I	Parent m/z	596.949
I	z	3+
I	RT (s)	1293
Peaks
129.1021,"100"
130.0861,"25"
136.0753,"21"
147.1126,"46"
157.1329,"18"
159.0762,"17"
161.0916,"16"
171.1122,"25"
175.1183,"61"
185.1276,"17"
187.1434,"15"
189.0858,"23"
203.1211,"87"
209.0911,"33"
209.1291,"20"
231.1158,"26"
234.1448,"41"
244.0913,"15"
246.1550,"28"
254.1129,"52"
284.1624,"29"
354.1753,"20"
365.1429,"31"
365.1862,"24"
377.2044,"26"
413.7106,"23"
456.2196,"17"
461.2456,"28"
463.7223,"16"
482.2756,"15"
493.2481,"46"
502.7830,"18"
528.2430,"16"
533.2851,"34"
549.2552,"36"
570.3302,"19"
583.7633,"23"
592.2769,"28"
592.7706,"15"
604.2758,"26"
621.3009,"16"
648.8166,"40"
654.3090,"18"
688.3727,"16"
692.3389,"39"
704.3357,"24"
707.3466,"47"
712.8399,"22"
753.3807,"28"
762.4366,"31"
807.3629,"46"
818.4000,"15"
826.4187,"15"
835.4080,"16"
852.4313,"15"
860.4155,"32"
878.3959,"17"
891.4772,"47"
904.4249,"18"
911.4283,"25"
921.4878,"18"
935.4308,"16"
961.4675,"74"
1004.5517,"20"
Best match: KRYSGDFGADAQGAMSK
Probability correct: 0.99
Modified residues: none
Molecular formula: C75H117N23O26S
Monoisotopic mass: 1787.8261 Da
Explained intensity: 35%
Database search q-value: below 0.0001
Source protein: Myoglobin (Mb, Q9QZ76)
Location: 118-134
Species: Rattus norvegicus
Measured neutral mass: 1787.825 Da
Residues whose order the peaks leave open: K1-D6, G13-A14
Peak identities: 129.1021 (y1-H2O); 130.0861 (y1-NH3); 136.0753 (imm. Y); 147.1126 (y1); 234.1448 (y2); 244.0913 (int. GAD); 354.1753 (b6++); 365.1862 (y3); 456.2196 (b8++); 493.2481 (y5); 549.2552 (b10++); 604.2758 (y6-NH3); 621.3009 (y6); 692.3389 (y7); 707.3466 (b6); 712.8399 (b14++); 807.3629 (y8); 878.3959 (y9); 911.4283 (b8); 935.4308 (y10)
Further peaks fit a co-eluting peptide: MVTGDNINTAR, 2+, precursor 596.29. Ions: 175.1183 (y1); 231.1158 (b2); 246.1550 (y2); 461.2456 (y4); 688.3727 (y6); 860.4155 (y8); 961.4675 (y9)

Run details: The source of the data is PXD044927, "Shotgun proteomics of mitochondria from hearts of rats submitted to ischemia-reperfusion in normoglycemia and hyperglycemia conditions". The material is from Rattus norvegicus. Experimental condition: material: cardiac mitochondria; treatment: ex vivo ischemia-reperfusion; medium: hyperglycemic Krebs-Henseleit buffer. Protein digestion was performed with trypsin. Analysis was carried out on Q Exactive HF.